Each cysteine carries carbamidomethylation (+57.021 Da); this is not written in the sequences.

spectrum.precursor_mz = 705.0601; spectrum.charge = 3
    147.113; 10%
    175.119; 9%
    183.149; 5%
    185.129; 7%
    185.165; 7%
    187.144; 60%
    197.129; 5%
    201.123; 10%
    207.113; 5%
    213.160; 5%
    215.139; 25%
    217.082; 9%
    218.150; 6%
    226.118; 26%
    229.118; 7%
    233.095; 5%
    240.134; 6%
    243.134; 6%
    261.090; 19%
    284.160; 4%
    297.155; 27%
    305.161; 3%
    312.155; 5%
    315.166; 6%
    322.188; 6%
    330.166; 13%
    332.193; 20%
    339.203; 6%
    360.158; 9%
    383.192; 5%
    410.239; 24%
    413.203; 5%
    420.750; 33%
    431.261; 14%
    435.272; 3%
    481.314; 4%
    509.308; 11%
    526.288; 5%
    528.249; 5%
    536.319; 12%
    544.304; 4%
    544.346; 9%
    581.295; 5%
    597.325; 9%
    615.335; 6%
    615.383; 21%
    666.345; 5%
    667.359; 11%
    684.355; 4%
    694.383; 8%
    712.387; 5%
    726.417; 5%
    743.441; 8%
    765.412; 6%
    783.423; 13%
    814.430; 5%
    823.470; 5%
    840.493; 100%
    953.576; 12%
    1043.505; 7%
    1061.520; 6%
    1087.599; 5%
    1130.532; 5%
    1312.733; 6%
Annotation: 147.113: y1, 185.129: int. LA, 185.165: int. VL-CO, 187.144: a2, 197.129: b2-H2O, 201.123: y2-NH3, 213.160: int. VL, 215.139: b2, 217.082: int. SE, 218.150: y2, 226.118: int. PQ, 229.118: int. EV, 233.095: int. ME-CO, 243.134: int. EL, 261.090: int. ME, 284.160: b3-H2O, 297.155: int. PQA, 312.155: int. LSE-H2O, 315.166: y3-NH3, 330.166: int. LSE, 332.193: y3, 339.203: int. LPQ, 360.158: int. VME, 410.239: int. LPQA, 413.203: b4-H2O, 420.750: y8 2+, 431.261: y4, 509.308: int. PQALV, 526.288: b5-H2O, 544.346: y5, 597.325: b6-H2O, 615.335: b6, 615.383: y6, 684.355: b7-H2O, 726.417: y7-NH3, 743.441: y7, 783.423: b8-H2O, 823.470: y8-NH3, 840.493: y8, 953.576: y9, 1043.505: b10-H2O, 1061.520: b10, 1312.733: y12
Likeliest peptide: TLSELASVMEVLPQALVNAK (99%)
Calculated monoisotopic mass: 2112.1500 Da
Share of listed intensity explained: 83%
Backbone bonds with an ion: 13 of 19
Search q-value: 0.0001
Organism: Roseburia intestinalis
Order not shown by the fragments: T1-L2, S3-A6, S7-V8, M9-E10

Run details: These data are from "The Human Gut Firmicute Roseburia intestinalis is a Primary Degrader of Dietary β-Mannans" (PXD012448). Species sampled: Roseburia intestinalis L1-82. Experimental condition: strain: L1-82; genome: PRJNA30005; medium: YCFA with 0.5% glucose; time: mid-exponential phase. Proteins were proteolysed with trypsin. Fragmentation was carried out by HCD, with Q Exactive as the instrument.